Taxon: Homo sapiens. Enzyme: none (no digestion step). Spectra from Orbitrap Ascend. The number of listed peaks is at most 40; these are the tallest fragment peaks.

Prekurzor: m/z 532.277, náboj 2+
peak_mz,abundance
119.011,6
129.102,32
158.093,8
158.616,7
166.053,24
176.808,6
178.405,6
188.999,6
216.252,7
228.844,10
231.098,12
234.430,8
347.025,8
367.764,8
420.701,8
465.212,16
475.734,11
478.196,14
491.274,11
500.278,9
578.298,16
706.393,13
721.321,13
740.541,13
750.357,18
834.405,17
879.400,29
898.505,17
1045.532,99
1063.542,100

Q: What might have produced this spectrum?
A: EEVKIGNKM(ox)
Reliability: 0.99
Alternatives: none close

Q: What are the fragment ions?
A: 1063.54 (prec); 166.05 (y1); 898.51 (b8); 578.30 (y5); 465.21 (y4); 706.39 (y6); 231.10 (a2); 500.28 (prec-CH4SO^2)

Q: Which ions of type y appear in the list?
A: y1, y4, y5 and y6.

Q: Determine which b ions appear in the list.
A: b8.